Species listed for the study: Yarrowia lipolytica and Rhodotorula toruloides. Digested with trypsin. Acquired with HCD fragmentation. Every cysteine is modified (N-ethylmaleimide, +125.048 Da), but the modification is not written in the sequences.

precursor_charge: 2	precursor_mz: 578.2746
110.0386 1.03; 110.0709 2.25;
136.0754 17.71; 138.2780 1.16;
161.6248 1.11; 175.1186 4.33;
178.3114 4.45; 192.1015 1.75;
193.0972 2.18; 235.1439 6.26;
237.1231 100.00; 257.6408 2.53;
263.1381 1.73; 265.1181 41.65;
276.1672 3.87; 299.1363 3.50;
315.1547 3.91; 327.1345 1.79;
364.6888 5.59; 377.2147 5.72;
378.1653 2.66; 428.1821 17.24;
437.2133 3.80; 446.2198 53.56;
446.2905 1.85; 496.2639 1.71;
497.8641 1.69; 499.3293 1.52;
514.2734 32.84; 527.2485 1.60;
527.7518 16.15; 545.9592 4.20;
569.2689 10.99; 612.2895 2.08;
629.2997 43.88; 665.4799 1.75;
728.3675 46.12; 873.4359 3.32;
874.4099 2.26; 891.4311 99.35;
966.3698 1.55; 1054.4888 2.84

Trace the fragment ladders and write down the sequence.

The precursor, m/z 578.2746 with charge state 2+, has neutral mass 1154.535 Da.

The y ladder begins at 19.018 (water plus a proton) and is read from the C-terminus:
y1 175.1186: +156.1008 = R
y2 276.1672: +101.0486 = T
y3 377.2147: +101.0475 = T
y4 514.2734: +137.0587 = H
y5 629.2997: +115.0263 = D
y6 728.3675: +99.0678 = V
y7 891.4311: +163.0636 = Y
y8 1054.4888: +163.0577 = Y
Intact peptide (MH+) less the final y ion: 101.05 = T

b ladder, read from the N-terminal end, beginning with a proton (1.007):
b2 265.1181: +264.1108 = tentatively T + Y, order unknown
b3 428.1821: +163.0640 = Y
b4 527.2485: +99.0664 = V

We match the spectrum to TYYVDHTTR, calculated mass 1154.536 Da.

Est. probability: 0.99
Peak assignments: H immonium 110.0709, Y immonium 136.0754, y_1 175.1186, int. YV-CO 235.1439, a_2 237.1231, y_4++ 257.6408, int. YV 263.1381, b_2 265.1181, y_2 276.1672, y_5++ 315.1547, int. YY 327.1345, y_6++ 364.6888, y_3 377.2147, int. YVD 378.1653, b_3 428.1821, y_7-H2O++ 437.2133, y_7++ 446.2198, y_4-H2O 496.2639, y_4 514.2734, b_4 527.2485, y_8++ 527.7518, precursor-H2O++ 569.2689, y_5 629.2997, y_6 728.3675, y_7-NH3 874.4099, y_7 891.4311, y_8 1054.4888